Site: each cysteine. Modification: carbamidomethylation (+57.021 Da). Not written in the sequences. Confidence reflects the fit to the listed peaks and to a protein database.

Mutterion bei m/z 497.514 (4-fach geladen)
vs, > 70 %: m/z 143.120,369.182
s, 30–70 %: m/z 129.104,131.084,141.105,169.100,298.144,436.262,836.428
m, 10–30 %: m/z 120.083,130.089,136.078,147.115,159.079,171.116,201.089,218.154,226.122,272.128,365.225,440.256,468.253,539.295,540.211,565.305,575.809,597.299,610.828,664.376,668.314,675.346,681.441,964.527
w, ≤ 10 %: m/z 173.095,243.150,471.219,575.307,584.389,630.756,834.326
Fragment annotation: 147.115 is y1+ +K | 218.154 is y2+ +A | 365.225 is y3+ +F | 436.262 is y4+ +A | 565.305 is y5+ +E | 664.376 is y6+ +V | 836.428 is y8+ +GD | 964.527 is y9+ +K | 575.307 is y11++ +AN | 610.828 is y12++ +A | 675.346 is y13++ +E | 171.116 is b2+ +GL | 468.253 is b5+ +PAE | 539.295 is b6+ +A | 129.104 is y1-H2O+ | 130.089 is y1-NH3+ | 143.120 is a2+ | 440.256 is a5+ | 141.105 is internal PA-CO | 169.100 is internal PA | 173.095 is internal AE-CO | 201.089 is internal AE | 243.150 is internal NK | 272.128 is internal AEA | 298.144 is internal PAE | 369.182 is internal PAEA | 597.299 is internal PAEAVE | 120.083 is imm F
Peptide matches:
#1 GLPAEAVEAANKGDVEAFAK, probability 99%
Chemical formula: C87H139N23O30
Theoretical neutral mass: 1986.0058 Da
Protein: Proteasomal ubiquitin receptor ADRM1 (ADRM1, Q16186)
Location: 360-379
Order not shown by the fragments: G1-L2, P3-E5, A10-N11, G13-D14

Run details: The biological material was derived from Homo sapiens. Precursors were fragmented using HCD.